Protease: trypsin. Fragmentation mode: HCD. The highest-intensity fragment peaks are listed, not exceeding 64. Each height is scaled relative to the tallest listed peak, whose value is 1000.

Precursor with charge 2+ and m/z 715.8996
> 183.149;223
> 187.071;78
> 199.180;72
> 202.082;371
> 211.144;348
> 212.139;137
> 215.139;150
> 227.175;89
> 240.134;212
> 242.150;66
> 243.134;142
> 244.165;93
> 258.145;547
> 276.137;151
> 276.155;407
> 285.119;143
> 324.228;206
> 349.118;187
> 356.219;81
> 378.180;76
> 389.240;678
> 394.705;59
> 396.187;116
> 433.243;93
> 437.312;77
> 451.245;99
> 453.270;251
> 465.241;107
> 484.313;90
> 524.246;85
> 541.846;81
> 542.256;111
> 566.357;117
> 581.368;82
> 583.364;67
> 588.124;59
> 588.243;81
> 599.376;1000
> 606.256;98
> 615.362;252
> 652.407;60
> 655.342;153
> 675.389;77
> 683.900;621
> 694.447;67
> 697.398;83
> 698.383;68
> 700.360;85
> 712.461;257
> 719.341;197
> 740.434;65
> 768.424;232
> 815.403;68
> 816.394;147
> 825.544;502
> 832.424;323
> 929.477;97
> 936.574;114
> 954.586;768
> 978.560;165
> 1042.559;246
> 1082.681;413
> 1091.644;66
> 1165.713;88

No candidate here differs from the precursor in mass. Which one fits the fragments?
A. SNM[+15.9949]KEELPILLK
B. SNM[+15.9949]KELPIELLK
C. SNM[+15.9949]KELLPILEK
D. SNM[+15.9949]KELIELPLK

SNM[+15.9949]KELLPILEK, listed as C.

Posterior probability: 99%
Peak identities: y2 276.155 | y3 389.240 | y5 599.376 | y6 712.461 | y7 825.544 | y8 954.586 | y9 1082.681 | y9²⁺ 541.846 | y10²⁺ 615.362 | b2 202.082 | b3 349.118 | b5 606.256 | b6 719.341 | b7 832.424 | b8 929.477 | b8²⁺ 465.241 | b9 1042.559 | y2-H2O 258.145 | y4-H2O 484.313 | y5-H2O 581.368 | y6-H2O 694.447 | y8-H2O 936.574 | y10-CH4SO 1165.713 | y10-CH4SO²⁺ 583.364 | b3-CH4SO 285.119 | b5-CH4SO 542.256 | b5-H2O 588.243 | b6-CH4SO 655.342 | b7-CH4SO 768.424 | b7-NH3 815.403 | b9-CH4SO 978.560 | b10-CH4SO 1091.644 | precursor-CH4SO²⁺ 683.900 | int LP-CO 183.149 | int LL-CO 199.180 | int LP 211.144 | int EL-CO 215.139 | int LL 227.175 | int EL 243.134 | int M[+15.9949]K 276.137 | int LLP 324.228 | int ELL 356.219 | int LLPI 437.312 | int ELLP 453.270